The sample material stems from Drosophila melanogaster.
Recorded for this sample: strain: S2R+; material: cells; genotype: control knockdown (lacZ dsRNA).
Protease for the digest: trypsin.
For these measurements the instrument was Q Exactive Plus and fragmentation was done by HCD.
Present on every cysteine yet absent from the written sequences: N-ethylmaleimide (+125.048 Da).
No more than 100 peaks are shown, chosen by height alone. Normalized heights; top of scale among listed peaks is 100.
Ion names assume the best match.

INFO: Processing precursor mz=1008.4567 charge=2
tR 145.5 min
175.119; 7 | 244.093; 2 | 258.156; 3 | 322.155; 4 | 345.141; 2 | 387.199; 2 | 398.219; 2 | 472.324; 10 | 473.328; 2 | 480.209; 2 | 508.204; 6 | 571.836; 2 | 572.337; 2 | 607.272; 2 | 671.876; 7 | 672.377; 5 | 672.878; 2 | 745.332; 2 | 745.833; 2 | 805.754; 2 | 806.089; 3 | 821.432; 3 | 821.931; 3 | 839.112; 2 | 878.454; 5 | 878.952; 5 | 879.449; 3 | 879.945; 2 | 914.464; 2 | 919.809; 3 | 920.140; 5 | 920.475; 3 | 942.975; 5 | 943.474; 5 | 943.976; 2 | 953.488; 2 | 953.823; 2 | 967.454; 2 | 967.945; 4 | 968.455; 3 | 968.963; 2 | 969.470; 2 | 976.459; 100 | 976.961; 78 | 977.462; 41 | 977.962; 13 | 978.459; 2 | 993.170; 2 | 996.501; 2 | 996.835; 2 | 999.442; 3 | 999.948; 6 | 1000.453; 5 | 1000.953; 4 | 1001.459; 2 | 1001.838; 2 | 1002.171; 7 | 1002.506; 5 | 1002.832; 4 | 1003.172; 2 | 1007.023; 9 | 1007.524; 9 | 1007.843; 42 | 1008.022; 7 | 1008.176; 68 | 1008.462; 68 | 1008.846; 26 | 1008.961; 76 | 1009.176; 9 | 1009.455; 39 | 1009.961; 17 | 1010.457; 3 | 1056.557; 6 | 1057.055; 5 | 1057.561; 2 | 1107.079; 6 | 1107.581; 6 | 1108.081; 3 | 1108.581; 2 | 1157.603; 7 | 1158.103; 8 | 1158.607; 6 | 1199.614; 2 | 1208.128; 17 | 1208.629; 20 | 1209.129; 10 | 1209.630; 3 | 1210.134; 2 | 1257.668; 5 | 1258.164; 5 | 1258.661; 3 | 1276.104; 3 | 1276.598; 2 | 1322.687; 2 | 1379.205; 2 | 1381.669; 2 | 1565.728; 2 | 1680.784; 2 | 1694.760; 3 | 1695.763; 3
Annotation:
175.119: y(1) +R
322.155: y(2) +M[Oxidation]
745.332: y(10)(2+)
398.219: b(3) +FLH
1565.728: b(11)
1694.760: b(12) +E
258.156: y(2)-CH4SO
387.199: y(3)-CH4SO
914.464: y(7)-CH4SO
976.459: prec-CH4SO(2+)
999.948: prec-NH3(2+)
1008.462: prec(2+)
745.833: y(10)(2+) 13C
976.961: prec-CH4SO(2+) 13C
977.462: prec-CH4SO(2+) 13C2
977.962: prec-CH4SO(2+) 13C3
1000.453: prec-NH3(2+) 13C
1000.953: prec-NH3(2+) 13C2
1001.459: prec-NH3(2+) 13C3
1008.961: prec(2+) 13C
1009.455: prec(2+) 13C2
1009.961: prec(2+) 13C3
1695.763: b(12) 13C
Peptide: FLHECPWERLEEM[Oxidation]R
Probability: 90%
Modified residues: oxidation on M13
Bond coverage: 5 of 13
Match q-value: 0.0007
Protein: Pyruvate carboxylase (Pcb, Q0E9E2)
Taxon: Drosophila melanogaster